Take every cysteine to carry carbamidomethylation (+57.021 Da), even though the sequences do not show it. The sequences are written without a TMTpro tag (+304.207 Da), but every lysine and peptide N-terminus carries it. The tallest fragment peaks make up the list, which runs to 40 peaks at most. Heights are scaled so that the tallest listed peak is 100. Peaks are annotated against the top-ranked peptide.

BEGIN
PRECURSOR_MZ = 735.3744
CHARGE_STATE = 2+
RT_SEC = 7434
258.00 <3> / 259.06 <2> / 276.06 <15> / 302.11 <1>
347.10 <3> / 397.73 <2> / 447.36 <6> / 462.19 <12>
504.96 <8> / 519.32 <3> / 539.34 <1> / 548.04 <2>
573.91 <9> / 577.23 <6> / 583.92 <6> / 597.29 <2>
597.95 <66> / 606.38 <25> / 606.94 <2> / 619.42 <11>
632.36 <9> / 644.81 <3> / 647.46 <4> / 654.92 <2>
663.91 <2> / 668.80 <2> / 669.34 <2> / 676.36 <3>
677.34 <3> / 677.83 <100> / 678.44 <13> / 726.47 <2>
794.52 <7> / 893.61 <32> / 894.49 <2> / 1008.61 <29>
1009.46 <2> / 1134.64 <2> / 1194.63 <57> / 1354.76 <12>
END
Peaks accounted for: 276.06 y2 +CP, 462.19 y3 +W, 577.23 y4 +D, 676.36 y5 +V, 519.32 b2 +TI, 647.46 b3 +Q, 794.52 b4 +F, 893.61 b5 +V, 1008.61 b6 +D, 1194.63 b7 +W, 1354.76 b8 +C, 258.00 y2-H2O, 619.42 a3, 894.49 b5 iso1, 1009.46 b6 iso1
Best candidate: TIQFVDWCP
Confidence: firm
PTMs: only the fixed ones
Calculated mass: 1468.7345 Da
Error: -0.2 ppm
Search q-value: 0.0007
Termini: one end was not made by the enzyme
Stretches of unproven order: T1-I2

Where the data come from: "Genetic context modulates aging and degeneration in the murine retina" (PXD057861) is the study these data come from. The sample comes from Mus musculus. Sample details: material: retina; mixed conditions: nine mouse strains at 4, 12 and 18 months, both sexes, plus pooled carrier channel. enzyme=trypsin. Acquired on Orbitrap Eclipse with CID. Low-resolution MS/MS; allow 0.5 m/z on fragment masses.